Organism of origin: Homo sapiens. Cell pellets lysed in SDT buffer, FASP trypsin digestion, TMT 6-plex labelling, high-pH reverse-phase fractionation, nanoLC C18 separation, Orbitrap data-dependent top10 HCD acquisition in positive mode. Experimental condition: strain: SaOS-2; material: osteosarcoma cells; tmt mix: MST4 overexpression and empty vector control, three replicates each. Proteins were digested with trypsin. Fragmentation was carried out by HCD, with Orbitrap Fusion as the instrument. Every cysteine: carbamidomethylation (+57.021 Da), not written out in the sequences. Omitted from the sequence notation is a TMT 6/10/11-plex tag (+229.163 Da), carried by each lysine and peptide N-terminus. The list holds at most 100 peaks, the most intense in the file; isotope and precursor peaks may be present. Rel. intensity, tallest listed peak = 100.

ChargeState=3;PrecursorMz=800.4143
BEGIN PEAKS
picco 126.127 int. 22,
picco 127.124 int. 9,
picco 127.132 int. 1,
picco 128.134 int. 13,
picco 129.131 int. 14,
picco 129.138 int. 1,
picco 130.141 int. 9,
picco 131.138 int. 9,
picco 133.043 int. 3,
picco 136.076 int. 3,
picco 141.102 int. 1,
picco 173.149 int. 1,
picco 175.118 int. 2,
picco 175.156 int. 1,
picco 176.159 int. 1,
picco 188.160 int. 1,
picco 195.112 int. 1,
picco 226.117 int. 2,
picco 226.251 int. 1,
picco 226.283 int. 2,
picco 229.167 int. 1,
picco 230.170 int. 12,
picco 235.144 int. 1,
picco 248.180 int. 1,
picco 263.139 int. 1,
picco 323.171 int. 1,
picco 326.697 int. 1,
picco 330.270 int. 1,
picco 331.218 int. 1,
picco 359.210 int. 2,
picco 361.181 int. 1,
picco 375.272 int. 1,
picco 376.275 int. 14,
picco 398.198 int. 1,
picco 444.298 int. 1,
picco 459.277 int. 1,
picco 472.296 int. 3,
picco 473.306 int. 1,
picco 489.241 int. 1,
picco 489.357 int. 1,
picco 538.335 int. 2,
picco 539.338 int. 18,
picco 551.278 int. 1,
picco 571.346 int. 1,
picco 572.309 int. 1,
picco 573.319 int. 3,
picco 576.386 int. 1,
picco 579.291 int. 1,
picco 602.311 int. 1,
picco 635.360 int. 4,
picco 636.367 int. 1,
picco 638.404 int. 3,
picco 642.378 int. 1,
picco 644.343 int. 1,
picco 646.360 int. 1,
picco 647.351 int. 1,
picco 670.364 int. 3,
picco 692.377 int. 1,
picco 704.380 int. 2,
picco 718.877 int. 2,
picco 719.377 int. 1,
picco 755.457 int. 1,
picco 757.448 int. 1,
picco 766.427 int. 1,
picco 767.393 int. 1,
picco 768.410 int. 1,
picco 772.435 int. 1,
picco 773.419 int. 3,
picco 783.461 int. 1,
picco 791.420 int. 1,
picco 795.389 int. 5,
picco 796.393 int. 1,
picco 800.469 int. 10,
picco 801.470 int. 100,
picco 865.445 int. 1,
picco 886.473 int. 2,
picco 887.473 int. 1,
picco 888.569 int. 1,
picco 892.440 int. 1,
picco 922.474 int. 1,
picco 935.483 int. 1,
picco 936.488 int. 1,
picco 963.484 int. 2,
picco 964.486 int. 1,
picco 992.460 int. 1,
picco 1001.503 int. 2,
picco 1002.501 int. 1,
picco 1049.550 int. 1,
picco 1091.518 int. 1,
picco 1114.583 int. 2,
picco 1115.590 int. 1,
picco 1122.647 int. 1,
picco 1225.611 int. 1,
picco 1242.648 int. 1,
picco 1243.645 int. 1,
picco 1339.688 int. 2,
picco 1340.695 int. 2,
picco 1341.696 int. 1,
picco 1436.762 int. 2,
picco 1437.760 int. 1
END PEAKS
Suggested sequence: EIYCPAPPQIDNGIIQGER
Probability: 0.99
Calculated monoisotopic mass: 2398.2154 Da
Mass error: +2.4 ppm
Intensity explained: 44%
Backbone bonds with an ion: 15 of 18
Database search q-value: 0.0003
Observed mass: 2398.221 Da
Matched peaks:
ion	m/z
reporter	126.13
reporter	127.12
reporter	127.13
reporter	128.13
reporter	129.13
reporter	129.14
reporter	130.14
reporter	131.14
imm C(cam)	133.04
imm Y	136.08
y1	175.12
cleaved tag	230.17
int(PPQ)	323.17
a1	331.22
b1	359.21
y3	361.18
a2	444.30
b2	472.30
y4	489.24
int(PPQID)	551.28
b3	635.36
b3 M+1	636.37
y12(2+)	670.36
y13(2+)	718.88
y13(2+) M+1	719.38
a4	767.39
y7	772.44
b4	795.39
b4 M+1	796.39
y8	886.47
y8 M+1	887.47
b5	892.44
a6	935.48
a6 M+1	936.49
b6	963.48
b6 M+1	964.49
y9	1001.50
y9 M+1	1002.50
y10	1114.58
y10 M+1	1115.59
y11-17	1225.61
y11	1242.65
y11 M+1	1243.65
y12	1339.69
y12 M+1	1340.70
y12 M+2	1341.70
y13	1436.76
y13 M+1	1437.76